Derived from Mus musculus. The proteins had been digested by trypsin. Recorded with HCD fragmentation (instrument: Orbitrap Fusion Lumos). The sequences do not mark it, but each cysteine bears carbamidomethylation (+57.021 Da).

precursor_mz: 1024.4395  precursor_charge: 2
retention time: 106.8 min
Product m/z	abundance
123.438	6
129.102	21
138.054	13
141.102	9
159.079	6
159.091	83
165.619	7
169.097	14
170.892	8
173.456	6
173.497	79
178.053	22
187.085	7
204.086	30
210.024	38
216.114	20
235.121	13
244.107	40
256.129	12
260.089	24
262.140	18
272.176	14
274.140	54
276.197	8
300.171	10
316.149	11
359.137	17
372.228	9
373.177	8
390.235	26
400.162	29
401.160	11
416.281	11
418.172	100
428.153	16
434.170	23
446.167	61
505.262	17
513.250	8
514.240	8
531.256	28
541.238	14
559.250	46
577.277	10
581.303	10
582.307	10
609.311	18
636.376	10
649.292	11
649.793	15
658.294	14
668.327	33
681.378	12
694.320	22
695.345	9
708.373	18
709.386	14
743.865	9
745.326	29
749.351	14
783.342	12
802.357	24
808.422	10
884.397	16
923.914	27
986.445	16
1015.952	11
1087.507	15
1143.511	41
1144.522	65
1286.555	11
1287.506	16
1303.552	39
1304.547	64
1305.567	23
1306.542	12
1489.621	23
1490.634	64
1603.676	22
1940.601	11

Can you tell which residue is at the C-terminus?
K, that is, lysine.

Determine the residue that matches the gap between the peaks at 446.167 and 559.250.
The spacing of 113.083 matches leucine or isoleucine (L/I), whose residue mass is 113.084.

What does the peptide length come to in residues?
A total of 17 residues.

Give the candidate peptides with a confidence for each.
SDGWLWCGTTTDYDKDK
Posterior probability: 99%

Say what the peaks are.
418.17: a4
159.09: W immonium
446.17: b4
559.25: b5
1143.51: y10
1303.55: y11
668.33: y5
745.33: b6
531.26: a5
390.24: y3
260.09: b3
1489.62: y12
129.10: y1-H2O
262.14: y2
505.26: y4
359.14: int. DGW
428.15: b4-H2O
884.40: y7
541.24: b5-H2O
783.34: y6
372.23: y3-H2O

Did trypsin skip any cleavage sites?
1, after K15.

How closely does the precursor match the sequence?
Theoretical m/z = 1024.4387, thus error = +0.7 ppm.